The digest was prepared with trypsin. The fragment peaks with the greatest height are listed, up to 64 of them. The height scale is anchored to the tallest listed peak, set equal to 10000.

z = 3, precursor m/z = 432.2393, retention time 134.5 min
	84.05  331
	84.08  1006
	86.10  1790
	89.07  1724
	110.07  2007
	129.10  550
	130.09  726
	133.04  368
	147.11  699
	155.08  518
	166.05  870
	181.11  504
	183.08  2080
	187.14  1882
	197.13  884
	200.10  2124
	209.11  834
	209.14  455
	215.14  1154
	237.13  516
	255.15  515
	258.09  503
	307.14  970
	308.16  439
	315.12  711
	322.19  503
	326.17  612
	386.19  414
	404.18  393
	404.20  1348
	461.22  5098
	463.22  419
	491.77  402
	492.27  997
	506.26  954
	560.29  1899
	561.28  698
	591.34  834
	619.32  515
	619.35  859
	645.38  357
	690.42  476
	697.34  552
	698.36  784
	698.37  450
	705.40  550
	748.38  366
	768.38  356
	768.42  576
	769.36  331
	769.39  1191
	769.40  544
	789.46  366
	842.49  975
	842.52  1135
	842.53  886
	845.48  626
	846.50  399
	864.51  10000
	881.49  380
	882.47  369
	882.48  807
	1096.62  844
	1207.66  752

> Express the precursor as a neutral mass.
1293.696 Da, from (m/z − 1.00728) × 3.

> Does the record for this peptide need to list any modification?
Yes. The peptide carries the following: carbamidomethylation on C11.

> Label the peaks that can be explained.
147.11 y(1) | 307.14 y(2) | 404.20 y(3) | 461.22 y(4) | 560.29 y(5) | 697.34 y(6) | 768.38 y(7) | 881.49 y(8) | 491.77 y(9)^2+ | 200.10 b(2) | 129.10 y(1)-H2O | 130.09 y(1)-NH3 | 386.19 y(3)-H2O | 183.08 b(2)-NH3 | 315.12 internal GPC[+57.0215] | 84.05 immonium Q-NH3 | 84.08 immonium K-NH3 | 110.07 immonium H | 133.04 immonium C(cam)

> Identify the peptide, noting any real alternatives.
  AQLTLAHVGPC[+57.0215]K, probability 99%

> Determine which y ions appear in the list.
y1, y2, y3, y4, y5, y6, y7, y8 and y9.